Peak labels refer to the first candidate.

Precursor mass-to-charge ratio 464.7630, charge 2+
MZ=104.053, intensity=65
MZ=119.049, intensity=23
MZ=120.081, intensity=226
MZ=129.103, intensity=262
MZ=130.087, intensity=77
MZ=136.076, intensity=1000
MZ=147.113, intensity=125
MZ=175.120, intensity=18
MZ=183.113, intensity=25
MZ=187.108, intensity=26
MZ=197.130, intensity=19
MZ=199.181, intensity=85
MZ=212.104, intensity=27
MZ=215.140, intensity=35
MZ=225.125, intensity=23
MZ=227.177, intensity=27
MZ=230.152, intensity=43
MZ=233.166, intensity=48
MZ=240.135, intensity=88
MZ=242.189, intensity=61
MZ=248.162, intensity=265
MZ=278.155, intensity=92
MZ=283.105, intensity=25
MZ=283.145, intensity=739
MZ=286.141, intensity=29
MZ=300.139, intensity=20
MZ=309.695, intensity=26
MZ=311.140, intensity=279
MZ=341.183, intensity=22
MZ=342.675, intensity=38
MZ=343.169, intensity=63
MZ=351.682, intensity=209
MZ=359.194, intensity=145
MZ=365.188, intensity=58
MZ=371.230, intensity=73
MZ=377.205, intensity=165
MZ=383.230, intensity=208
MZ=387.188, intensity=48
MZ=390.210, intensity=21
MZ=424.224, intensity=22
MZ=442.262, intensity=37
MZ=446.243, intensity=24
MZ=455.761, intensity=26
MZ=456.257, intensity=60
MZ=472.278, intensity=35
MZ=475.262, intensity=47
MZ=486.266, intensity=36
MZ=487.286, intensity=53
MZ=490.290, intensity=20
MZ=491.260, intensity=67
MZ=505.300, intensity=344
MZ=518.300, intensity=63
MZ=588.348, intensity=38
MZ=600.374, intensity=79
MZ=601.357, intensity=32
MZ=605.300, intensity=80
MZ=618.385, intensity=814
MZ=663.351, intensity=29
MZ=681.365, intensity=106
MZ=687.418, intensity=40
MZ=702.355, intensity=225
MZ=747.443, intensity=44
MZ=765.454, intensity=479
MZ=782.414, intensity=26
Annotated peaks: [(147.113, "y1 +K"), (248.162, "y2 +T"), (377.205, "y3 +E"), (505.300, "y4 +K"), (618.385, "y5 +I"), (309.695, "y5++"), (765.454, "y6 +F"), (383.230, "y6++"), (311.140, "b2 +YF"), (424.224, "b3 +I"), (681.365, "b5 +KE"), (341.183, "b5++"), (782.414, "b6 +T"), (129.103, "y1-H2O"), (130.087, "y1-NH3"), (230.152, "y2-H2O"), (359.194, "y3-H2O"), (487.286, "y4-H2O"), (600.374, "y5-H2O"), (601.357, "y5-NH3"), (747.443, "y6-H2O"), (663.351, "b5-H2O"), (283.145, "a2"), (455.761, "parent-H2O++"), (242.189, "internal IK"), (371.230, "internal IKE"), (472.278, "internal IKET"), (518.300, "internal FIKE"), (120.081, "imm. F"), (136.076, "imm. Y")]
Call: YFIKETK, 0.99
Modifications: none
Calculated monoisotopic mass: 927.5066 Da
Intensity explained: 77%
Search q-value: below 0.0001
Protein match: Phosphoenolpyruvate synthase (ppsA, Q6LY97)
Location: 48-54
Protein's organism: Methanococcus maripaludis

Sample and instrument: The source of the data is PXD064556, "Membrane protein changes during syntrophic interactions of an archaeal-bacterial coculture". Species in the dataset: Nitratidesulfovibrio vulgaris str. Hildenborough and Methanococcus maripaludis S2. The sample: material: whole cells; medium: CCMA medium, anaerobic, 37 °C; time: stationary phase. Proteins were cut into peptides with trypsin. Instrument and fragmentation method: Orbitrap Exploris 480, HCD.